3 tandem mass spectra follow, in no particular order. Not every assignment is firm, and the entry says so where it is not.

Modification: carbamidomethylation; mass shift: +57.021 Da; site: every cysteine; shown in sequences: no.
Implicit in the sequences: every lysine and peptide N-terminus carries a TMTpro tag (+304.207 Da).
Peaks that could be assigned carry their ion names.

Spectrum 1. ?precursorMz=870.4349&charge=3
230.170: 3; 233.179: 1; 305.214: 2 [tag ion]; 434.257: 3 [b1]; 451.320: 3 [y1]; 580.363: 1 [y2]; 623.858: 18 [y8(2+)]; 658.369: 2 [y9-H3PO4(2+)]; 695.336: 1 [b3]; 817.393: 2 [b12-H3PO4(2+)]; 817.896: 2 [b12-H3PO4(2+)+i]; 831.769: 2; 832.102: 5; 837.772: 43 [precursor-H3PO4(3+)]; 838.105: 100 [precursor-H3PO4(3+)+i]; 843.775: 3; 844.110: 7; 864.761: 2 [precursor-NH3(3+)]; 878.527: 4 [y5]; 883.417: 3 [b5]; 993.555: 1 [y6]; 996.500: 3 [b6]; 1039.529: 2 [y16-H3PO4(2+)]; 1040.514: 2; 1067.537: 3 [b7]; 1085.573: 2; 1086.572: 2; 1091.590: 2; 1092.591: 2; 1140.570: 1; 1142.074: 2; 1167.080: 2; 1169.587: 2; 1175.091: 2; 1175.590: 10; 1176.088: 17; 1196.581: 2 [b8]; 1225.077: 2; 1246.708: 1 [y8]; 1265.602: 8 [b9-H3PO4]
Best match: ETCSTLAES(+79.97)PRN(+0.98)GLQEK (fairly high)
Modified residues: phosphorylation on S9 and deamidation on N12
Calculated mass: 2608.2701 Da
Residues the ladder does not order: T2-C3, S4-T5, P10-R11, G13-Q15

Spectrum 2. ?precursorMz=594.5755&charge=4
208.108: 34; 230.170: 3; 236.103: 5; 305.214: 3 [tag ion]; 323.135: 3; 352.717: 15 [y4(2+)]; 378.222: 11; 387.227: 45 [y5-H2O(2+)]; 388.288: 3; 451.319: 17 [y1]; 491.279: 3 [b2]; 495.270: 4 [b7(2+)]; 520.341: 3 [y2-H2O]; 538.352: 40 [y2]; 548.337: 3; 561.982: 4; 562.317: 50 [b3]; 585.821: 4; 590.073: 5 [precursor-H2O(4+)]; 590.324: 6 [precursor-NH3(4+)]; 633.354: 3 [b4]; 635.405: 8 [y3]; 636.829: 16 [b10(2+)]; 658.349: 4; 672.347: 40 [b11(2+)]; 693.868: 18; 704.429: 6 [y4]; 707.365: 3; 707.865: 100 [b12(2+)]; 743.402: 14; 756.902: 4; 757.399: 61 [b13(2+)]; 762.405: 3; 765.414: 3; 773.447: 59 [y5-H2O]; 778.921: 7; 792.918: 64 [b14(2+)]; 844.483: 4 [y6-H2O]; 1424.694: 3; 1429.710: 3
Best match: GEAAAERPGEAAVASS(-18.01)PSK (fairly high)
Modified residues: dehydration on S16
Calculated mass: 2374.2738 Da
Residues the ladder does not order: G1-E2, A5-R7, P8-E10

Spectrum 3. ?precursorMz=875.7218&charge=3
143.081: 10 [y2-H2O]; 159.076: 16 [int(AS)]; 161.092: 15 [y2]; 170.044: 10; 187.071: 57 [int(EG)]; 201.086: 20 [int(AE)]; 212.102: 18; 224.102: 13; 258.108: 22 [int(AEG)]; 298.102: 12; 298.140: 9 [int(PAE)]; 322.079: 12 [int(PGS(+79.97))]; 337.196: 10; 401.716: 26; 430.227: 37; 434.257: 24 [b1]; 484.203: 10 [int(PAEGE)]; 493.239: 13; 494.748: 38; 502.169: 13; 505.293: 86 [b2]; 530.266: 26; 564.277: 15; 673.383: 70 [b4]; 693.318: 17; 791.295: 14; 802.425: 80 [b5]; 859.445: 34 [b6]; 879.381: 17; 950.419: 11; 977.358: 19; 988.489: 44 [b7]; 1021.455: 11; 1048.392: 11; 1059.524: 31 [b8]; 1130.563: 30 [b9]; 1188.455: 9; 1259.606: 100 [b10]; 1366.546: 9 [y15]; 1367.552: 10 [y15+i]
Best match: EAPAEGEAAEPGS(+79.97)PTAAEGEAASAA (medium); else EAPAEGEAAEPGSPTAAEGEAAS(+79.97)AA (very low); else EAPAEGEAAEPGSPT(+79.97)AAEGEAASAA (very low)

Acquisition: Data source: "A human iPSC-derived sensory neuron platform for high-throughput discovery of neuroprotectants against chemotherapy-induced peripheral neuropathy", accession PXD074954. Sample organism: Homo sapiens. Digested with trypsin. Which instrument and fragmentation? Orbitrap Ascend and HCD.